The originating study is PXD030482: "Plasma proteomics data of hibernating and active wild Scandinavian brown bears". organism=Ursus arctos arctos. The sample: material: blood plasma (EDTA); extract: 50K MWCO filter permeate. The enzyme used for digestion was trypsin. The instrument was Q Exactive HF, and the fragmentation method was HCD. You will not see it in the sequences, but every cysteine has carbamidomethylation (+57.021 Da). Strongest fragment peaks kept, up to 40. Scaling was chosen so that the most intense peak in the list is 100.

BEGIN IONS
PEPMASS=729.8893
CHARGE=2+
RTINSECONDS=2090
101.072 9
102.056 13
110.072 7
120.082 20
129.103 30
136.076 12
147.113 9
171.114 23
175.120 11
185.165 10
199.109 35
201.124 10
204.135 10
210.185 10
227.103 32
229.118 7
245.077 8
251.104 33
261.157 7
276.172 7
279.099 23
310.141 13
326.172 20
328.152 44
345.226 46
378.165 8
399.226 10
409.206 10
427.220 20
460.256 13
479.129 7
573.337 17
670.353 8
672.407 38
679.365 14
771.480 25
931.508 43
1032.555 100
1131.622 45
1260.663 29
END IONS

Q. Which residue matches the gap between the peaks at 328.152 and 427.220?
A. A difference of 99.068 is observed; it matches valine (V), residue mass 99.068.

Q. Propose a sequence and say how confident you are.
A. {"TPEVTCVVLDLGR": "confident, 99%"}

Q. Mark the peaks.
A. y9 1032.555, y3 345.226, y10 1131.622, b3 328.152, y8 931.508, y6 672.407, b2 199.109, int. PE 227.103, y11 1260.663, y7 771.480, a2 171.114, int. PEV 326.172, b4 427.220, y5 573.337, y12++ 679.365, b3-H2O 310.141, imm(E) 102.056, y4 460.256, y1 175.120, b4-H2O 409.206, a4 399.226, int. VT 201.124, y12-H2O++ 670.353, int. EV 229.118

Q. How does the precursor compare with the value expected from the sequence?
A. Computed m/z 729.8847, giving +6.3 ppm error.

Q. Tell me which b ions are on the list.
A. b2, b3 and b4.

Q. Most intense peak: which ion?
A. It is y9 at m/z 1032.555: the last 9 residues (TCVVLDLGR), charge 1+.